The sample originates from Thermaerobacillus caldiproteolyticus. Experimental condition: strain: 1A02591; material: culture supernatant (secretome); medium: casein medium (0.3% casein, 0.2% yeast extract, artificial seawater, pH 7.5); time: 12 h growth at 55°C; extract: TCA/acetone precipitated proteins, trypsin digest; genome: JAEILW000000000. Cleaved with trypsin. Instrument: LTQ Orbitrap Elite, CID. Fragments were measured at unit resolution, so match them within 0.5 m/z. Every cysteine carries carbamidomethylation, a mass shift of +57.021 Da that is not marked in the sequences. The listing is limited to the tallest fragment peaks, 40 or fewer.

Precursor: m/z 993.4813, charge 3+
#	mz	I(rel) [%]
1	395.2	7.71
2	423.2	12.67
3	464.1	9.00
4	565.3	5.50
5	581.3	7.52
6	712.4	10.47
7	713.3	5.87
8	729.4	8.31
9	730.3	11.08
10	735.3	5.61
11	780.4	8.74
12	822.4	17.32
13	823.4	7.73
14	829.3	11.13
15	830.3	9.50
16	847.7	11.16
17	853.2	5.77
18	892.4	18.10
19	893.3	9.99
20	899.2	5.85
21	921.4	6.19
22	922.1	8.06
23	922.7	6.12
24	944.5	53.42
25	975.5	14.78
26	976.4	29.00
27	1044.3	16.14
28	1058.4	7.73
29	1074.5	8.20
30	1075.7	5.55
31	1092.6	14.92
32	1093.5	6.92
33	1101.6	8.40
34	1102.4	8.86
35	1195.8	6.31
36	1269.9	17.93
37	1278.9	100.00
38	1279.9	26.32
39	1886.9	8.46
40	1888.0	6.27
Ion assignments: 735.3 (y7), 822.4 (y8), 921.4 (y9), 1058.4 (y10), 1886.9 (y18), 1044.3 (y20++), 1101.6 (y21++), 1278.9 (y25++), 922.1 (y27+++), 423.2 (b4), 892.4 (b9), 1092.6 (b11), 1074.5 (b11-H2O), 395.2 (a4), 823.4 (y8 M+1), 893.3 (b9 M+1), 1075.7 (b11-H2O M+1), 1093.5 (b11 M+1), 1888.0 (y18 M+1)
Likeliest peptide: TLAHPASVDSIPSSANQEDHVSMGTIASR - good
PTMs: none; Formula: C123H200N38O46S; Protein match: Histidine ammonia-lyase (hutH, A0A7V9Z9Q0); Position in protein: 394-422; Neutral mass: 2977.422 Da